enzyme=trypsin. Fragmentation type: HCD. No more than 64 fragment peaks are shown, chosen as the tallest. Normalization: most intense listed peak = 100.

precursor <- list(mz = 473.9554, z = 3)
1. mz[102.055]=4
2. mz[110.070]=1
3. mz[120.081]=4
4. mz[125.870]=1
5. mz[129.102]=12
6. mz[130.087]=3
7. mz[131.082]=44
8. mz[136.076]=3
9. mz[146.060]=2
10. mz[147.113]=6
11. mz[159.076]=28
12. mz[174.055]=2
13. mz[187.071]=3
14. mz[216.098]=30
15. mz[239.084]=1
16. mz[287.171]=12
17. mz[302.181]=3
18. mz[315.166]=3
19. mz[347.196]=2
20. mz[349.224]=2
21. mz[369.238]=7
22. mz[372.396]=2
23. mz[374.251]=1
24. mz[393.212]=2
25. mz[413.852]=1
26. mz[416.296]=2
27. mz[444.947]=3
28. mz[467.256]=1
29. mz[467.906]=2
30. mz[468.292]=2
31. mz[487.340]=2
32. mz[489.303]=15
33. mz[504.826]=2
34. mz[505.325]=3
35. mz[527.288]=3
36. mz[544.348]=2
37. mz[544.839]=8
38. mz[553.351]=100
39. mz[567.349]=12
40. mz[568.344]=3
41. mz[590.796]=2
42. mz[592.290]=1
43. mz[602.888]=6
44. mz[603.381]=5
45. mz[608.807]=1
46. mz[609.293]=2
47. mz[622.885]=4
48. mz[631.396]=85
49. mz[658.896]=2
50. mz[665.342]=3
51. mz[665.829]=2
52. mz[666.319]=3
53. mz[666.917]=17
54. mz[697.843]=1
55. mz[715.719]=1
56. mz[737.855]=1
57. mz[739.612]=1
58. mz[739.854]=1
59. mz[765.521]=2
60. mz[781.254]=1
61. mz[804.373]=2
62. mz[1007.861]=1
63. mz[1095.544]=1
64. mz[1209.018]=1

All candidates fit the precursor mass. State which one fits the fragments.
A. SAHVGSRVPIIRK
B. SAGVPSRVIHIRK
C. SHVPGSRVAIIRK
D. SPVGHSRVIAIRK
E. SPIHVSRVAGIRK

The answer is B. The matched b and y ions number 5 for A, 11 for B, 3 for C, 4 for D and 4 for E.

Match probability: 0.99
Interpreted peaks:
Imm-H	110.070
y1-H2O	129.102
y1-NH3	130.087
a2	131.082
y1	147.113
b2	159.076
b3	216.098
a4	287.171
b4	315.166
y3	416.296
y12^3+	444.947
y8^2+	504.826
y9-H2O^2+	544.348
y9-NH3^2+	544.839
y4	553.351
y10^2+	602.888
y11-NH3^2+	622.885
y11^2+	631.396
y12^2+	666.917
y6	765.521